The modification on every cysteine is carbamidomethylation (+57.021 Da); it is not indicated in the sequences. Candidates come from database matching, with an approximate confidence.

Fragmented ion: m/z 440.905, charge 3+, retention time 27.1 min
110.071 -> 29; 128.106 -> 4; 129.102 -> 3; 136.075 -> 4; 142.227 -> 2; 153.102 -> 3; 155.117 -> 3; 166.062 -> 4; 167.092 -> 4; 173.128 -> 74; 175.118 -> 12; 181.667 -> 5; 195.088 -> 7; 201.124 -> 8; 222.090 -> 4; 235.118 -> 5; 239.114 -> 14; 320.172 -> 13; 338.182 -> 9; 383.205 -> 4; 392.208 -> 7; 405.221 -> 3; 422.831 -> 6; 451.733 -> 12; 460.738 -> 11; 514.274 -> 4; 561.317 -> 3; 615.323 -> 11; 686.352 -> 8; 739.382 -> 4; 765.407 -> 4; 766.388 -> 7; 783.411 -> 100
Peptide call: SLVTHPATTTHR - 0.99
Modified residues: none
Chemical formula: C56H93N19O18
Theoretical neutral mass: 1319.6946 Da
Intensity explained: 85%
Bond coverage: 7 of 11
From protein: O-succinylhomoserine sulfhydrylase (metZ, P9WGB5)
Species: Mycobacterium tuberculosis
Observed mass: 1319.693 Da
Fragment annotation:
immonium H	110.071
a(2)	173.128
y(1)	175.118
b(2)	201.124
int HP	235.118
int TH	239.114
int VTH-H2O	320.172
int VTH	338.182
y(7)-H2O(2+)	383.205
y(7)(2+)	392.208
y(8)-H2O(2+)	451.733
y(8)(2+)	460.738
y(4)	514.274
y(5)	615.323
y(6)	686.352
y(7)-H2O	765.407
y(7)-NH3	766.388
y(7)	783.411

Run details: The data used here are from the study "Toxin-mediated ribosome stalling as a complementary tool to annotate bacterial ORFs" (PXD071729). In terms of species, the sample is from Mycobacterium tuberculosis H37Rv. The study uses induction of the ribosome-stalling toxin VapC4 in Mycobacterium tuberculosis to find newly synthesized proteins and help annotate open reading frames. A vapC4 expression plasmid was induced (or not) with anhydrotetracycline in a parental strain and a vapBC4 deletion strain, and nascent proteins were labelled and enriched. Proteins were digested with trypsin. Data acquired on Orbitrap Eclipse.